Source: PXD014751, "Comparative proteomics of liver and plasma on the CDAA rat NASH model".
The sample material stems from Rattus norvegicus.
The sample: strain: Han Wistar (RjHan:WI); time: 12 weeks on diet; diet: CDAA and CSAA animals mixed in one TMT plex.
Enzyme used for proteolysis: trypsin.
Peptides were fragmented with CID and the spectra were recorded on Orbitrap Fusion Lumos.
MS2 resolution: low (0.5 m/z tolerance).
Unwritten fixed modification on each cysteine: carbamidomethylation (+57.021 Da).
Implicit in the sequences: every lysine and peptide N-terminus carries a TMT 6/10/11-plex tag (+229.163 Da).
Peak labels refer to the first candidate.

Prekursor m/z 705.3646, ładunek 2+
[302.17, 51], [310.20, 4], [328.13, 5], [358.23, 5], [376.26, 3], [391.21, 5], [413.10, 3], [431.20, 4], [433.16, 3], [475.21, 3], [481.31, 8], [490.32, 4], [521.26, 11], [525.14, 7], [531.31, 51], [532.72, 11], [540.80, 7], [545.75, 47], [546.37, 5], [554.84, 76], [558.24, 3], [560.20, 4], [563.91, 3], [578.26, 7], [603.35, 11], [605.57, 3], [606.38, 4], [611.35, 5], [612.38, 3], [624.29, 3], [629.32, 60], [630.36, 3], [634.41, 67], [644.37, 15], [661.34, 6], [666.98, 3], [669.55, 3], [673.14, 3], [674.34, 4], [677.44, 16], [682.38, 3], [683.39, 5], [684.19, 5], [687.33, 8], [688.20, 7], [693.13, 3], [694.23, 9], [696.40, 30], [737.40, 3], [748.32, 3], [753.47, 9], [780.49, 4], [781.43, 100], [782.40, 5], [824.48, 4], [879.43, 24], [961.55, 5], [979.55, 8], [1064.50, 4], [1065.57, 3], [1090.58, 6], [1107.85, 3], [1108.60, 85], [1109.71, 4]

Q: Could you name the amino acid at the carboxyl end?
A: W, that is, tryptophan.

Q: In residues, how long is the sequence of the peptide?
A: A total of 10 residues.

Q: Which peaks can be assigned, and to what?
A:
302.17 → y2
431.20 → y3
629.32 → y5
879.43 → y7
531.31 → b3
644.37 → b4
781.43 → b5
979.55 → b7
1108.60 → b8
554.84 → b8^2+
603.35 → b9^2+
611.35 → y5-18
748.32 → y6-18
961.55 → b7-18
1090.58 → b8-18
753.47 → a5
696.40 → p-18^2+
630.36 → y5 isotope
782.40 → b5 isotope
1109.71 → b8 isotope

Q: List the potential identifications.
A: SVDLHPTEPW
Est. probability: 99%
Also possible: none

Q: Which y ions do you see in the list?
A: y2, y3, y5 and y7.

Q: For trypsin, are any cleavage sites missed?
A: None were missed.

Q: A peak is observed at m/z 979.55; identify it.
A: The identity of the m/z 979.55 peak is b7: the first 7 residues (SVDLHPT), charge 1+.

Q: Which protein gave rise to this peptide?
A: Coatomer subunit beta' (Copb2, O35142), residues 20 to 29.